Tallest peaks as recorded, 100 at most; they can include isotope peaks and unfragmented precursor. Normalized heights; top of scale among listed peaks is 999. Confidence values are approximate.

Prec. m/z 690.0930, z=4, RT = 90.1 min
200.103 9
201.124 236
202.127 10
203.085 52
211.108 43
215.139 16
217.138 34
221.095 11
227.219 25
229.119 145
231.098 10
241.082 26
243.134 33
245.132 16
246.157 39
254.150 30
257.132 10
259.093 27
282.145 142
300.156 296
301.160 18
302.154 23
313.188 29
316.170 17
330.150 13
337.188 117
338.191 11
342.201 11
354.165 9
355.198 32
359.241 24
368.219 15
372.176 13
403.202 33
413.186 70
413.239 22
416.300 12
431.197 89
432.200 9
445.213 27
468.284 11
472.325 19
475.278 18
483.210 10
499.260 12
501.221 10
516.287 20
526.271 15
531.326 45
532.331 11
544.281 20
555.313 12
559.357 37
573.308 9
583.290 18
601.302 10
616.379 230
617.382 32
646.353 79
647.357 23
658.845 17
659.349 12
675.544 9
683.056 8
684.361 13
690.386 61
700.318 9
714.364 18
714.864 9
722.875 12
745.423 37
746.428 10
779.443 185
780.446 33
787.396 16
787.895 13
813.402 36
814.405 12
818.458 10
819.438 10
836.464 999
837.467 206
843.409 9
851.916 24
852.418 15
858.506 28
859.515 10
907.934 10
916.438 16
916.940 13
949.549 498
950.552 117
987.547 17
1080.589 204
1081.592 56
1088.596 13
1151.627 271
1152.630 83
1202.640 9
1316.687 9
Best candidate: IAQLEEELEEEQNNTELVN[Deamidated]DRLK
Est. probability: 90%
Runners-up: none found
Chemical formula: C115H189N31O47 | Monoisotopic mass: 2756.3352 Da | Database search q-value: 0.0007 | Protein match: Myosin-9 isoform X1 (myh9b, A0AC58J082) | Taxon: Danio rerio | Observed mass: 2756.343 Da | Order taken from the database: I1-Q3, L4-E5, R21-K23
Assigned peaks: b3 = 313.188, y3 = 416.300, y4 = 531.326, y4+i = 532.331, b5 = 555.313, y5 = 646.353, y5+i = 647.357, y11²⁺ = 658.845, y11²⁺+i = 659.349, b6 = 684.361, y12-NH3²⁺ = 714.364, y12-NH3²⁺+i = 714.864, y12²⁺ = 722.875, y6 = 745.423, y6+i = 746.428, y13²⁺ = 787.396, y13²⁺+i = 787.895, b7 = 813.402, b7+i = 814.405, y14-NH3²⁺ = 843.409, y14²⁺ = 851.916, y14²⁺+i = 852.418, y7 = 858.506, y7+i = 859.515, y15-NH3²⁺ = 907.934, y15²⁺ = 916.438, y15²⁺+i = 916.940, y8 = 987.547, y9 = 1088.596, y10 = 1202.640, y11 = 1316.687

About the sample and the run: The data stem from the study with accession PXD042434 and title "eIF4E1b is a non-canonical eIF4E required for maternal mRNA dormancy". Source organism: Danio rerio. Digestion was done with trypsin. Peptides were fragmented with HCD.